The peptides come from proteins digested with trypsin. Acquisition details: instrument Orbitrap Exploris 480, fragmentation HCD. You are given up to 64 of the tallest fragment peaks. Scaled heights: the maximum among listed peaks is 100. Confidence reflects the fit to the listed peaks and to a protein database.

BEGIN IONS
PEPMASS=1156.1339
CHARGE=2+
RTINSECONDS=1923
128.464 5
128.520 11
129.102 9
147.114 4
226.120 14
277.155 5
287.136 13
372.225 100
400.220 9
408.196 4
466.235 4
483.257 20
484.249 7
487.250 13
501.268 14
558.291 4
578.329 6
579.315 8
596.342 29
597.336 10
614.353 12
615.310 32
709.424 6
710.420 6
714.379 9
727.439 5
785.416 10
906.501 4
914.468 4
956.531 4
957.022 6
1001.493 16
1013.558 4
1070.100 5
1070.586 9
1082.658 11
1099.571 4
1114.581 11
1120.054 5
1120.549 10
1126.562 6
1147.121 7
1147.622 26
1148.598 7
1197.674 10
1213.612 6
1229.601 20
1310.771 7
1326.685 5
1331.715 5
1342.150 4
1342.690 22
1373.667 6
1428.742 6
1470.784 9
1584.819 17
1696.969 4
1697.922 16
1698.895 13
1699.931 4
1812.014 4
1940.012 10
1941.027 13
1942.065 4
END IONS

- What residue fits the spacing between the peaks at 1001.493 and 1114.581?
  A residue mass of 113.084, that of leucine or isoleucine (L/I), matches the observed gap of 113.088.

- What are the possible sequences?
  TANLTIINKIDISEAVGADPQK (0.99)

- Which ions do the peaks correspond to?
  y(1)-H2O at 129.102, y(1) at 147.114, internal PQ at 226.120, b(3) at 287.136, y(3) at 372.225, b(4) at 400.220, b(5)-H2O at 483.257, b(5)-NH3 at 484.249, y(4) at 487.250, b(5) at 501.268, y(5) at 558.291, b(6)-H2O at 596.342, b(6)-NH3 at 597.336, b(6) at 614.353, y(6) at 615.310, b(7)-H2O at 709.424, b(7)-NH3 at 710.420, y(7) at 714.379, b(7) at 727.439, y(8) at 785.416, y(9) at 914.468, y(18)(2+) at 956.531, y(10) at 1001.493, y(20)(2+) at 1070.100, b(10) at 1082.658, y(11) at 1114.581, precursor-H2O(2+) at 1147.121, precursor-NH3(2+) at 1147.622, b(11) at 1197.674, y(12) at 1229.601, b(12) at 1310.771, y(13) at 1342.690, y(14) at 1470.784, y(15) at 1584.819, b(16) at 1696.969, y(16) at 1697.922, b(19) at 1940.012, b(19) M+1 at 1941.027